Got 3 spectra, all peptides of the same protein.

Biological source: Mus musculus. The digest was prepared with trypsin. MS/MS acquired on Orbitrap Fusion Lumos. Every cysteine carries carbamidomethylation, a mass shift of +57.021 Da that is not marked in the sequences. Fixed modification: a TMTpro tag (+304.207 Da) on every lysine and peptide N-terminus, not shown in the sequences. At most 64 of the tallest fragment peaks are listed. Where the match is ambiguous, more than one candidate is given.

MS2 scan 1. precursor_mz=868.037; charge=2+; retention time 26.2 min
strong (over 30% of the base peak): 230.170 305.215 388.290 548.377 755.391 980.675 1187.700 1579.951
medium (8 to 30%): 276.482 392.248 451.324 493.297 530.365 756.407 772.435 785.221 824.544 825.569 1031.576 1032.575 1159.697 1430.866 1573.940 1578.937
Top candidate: STFDKPK
How sure: very high
Lower-ranked matches: none in contention
Annotation: 305.215 = tag ion | 392.248 = b1 | 451.324 = y1 | 493.297 = b2 | 530.365 = y2-H2O | 548.377 = y2 | 755.391 = b4 | 980.675 = y3 | 1159.697 = a5 | 1187.700 = b5

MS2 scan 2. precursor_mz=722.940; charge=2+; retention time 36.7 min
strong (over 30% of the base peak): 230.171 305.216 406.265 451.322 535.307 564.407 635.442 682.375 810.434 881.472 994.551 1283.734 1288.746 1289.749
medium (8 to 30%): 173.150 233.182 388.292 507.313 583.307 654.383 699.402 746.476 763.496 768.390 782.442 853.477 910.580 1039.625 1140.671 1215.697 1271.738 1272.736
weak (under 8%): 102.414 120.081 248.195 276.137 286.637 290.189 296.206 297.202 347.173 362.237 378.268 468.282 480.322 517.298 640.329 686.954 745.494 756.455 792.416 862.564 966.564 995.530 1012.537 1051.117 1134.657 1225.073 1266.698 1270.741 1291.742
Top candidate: TEFQALK
How sure: very high
Lower-ranked matches: none in contention
Annotation: 120.081 = Imm-F | 276.137 = internal FQ | 305.216 = tag ion | 347.173 = internal FQA | 378.268 = a1 | 406.265 = b1 | 451.322 = y1 | 507.313 = a2 | 517.298 = b2-H2O | 535.307 = b2 | 564.407 = y2 | 635.442 = y3 | 654.383 = a3 | 682.375 = b3 | 745.494 = y4-H2O | 746.476 = y4-NH3 | 763.496 = y4 | 782.442 = a4 | 792.416 = b4-H2O | 810.434 = b4 | 853.477 = a5 | 881.472 = b5 | 910.580 = y5 | 966.564 = a6 | 994.551 = b6 | 1039.625 = y6

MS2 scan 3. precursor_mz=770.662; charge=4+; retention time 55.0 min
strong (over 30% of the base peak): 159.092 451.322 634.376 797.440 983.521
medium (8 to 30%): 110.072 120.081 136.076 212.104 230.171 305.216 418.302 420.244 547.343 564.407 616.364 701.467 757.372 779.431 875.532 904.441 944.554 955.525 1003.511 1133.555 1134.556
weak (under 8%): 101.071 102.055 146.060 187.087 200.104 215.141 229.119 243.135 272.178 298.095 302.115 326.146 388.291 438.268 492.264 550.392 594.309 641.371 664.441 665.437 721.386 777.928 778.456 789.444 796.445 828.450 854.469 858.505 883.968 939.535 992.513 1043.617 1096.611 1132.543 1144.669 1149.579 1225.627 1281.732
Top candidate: LESYWIEAQTLCHTVNEHLK
How sure: very high
Lower-ranked matches: none in contention
Annotation: 101.071 = Imm-Q | 102.055 = Imm-E | 110.072 = Imm-H | 136.076 = Imm-Y | 159.092 = Imm-W | 200.104 = internal AQ | 215.141 = internal TL | 243.135 = internal IE | 305.216 = tag ion | 418.302 = b1 | 451.322 = y1 | 547.343 = b2 | 564.407 = y2 | 616.364 = b3-H2O | 634.376 = b3 | 641.371 = y8 2+ | 701.467 = y3 | 721.386 = y9 2+ | 777.928 = y10 2+ | 779.431 = b4-H2O | 797.440 = b4 | 828.450 = y11 2+ | 883.968 = y12-NH3 2+ | 944.554 = y5 | 955.525 = a5 | 983.521 = b5 | 992.513 = y14 2+ | 1043.617 = y6 | 1096.611 = b6 | 1144.669 = y7 | 1281.732 = y8

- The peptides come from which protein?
  Neurabin-1 (Ppp1r9a, H3BJD6).

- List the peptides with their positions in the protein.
  TEFQALK (25-31), STFDKPK (32-38), LESYWIEAQTLCHTVNEHLK (733-752).

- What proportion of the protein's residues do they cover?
  The coverage comes to 34 of 1292 residues, or 3%.